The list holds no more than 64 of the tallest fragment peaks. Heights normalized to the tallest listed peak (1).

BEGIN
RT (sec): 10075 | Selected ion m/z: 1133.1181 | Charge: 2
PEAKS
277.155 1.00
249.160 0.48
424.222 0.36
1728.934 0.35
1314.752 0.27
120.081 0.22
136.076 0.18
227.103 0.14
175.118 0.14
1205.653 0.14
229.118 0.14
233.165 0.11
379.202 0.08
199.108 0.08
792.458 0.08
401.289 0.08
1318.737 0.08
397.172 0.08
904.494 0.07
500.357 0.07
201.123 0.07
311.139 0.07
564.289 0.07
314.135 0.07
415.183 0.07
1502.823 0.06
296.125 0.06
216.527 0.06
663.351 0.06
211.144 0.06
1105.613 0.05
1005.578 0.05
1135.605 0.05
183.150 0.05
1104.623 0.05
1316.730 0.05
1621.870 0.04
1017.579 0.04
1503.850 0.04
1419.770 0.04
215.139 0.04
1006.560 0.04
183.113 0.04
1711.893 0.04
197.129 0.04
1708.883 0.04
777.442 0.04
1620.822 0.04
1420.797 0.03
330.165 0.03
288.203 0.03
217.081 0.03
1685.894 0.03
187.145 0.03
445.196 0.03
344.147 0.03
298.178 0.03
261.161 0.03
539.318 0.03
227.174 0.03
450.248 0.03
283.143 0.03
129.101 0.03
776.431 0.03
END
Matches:
1. IYFIPESTPLSLQLVNFQR: 0.99
Calculated mass: 2264.2205 Da | Explained intensity: 73% | Protein match: Transporter of ion substrates (PMI0380, B4EUW1) | Taxon: Proteus mirabilis
Matched peaks:
| m/z | ion |
|---|---|
| 120.081 | immonium F |
| 136.076 | immonium Y |
| 175.118 | y1 |
| 183.113 | int. LS-H2O |
| 183.150 | int. IP-CO |
| 199.108 | int. TP |
| 201.123 | int. LS |
| 211.144 | int. IP |
| 217.081 | int. ES |
| 227.103 | int. PE |
| 233.165 | int. FI-CO |
| 249.160 | a2 |
| 261.161 | int. FI |
| 277.155 | b2 |
| 283.143 | int. YF-CO |
| 296.125 | int. PES-H2O |
| 298.178 | int. PLS |
| 311.139 | int. YF |
| 314.135 | int. PES |
| 415.183 | int. PEST |
| 424.222 | b3 |
| 450.248 | y3 |
| 539.318 | int. PLSLQ |
| 564.289 | y4 |
| 663.351 | y5 |
| 776.431 | y6 |
| 904.494 | y7 |
| 1017.579 | y8 |
| 1104.623 | y9 |
| 1314.752 | y11 |
| 1502.823 | y13 |
| 1711.893 | y15-NH3 |
| 1728.934 | y15 |
Probably co-isolated: LDLDTSSNTLAENVYEVILR [z=2] - b2 229.118, y2 288.203, y3 401.289, y4 500.357, y6 792.458, y10 1205.653, y11 1318.737

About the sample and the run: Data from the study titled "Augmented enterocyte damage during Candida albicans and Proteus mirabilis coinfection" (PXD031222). Species listed for the study: Candida albicans and Proteus mirabilis HI4320. Sample details: strain: HI4320; medium: KBM cell culture medium; treatment: none (unconditioned medium); time: 5 h. Digestion of the proteins employed trypsin. For these measurements the instrument was Q Exactive HF.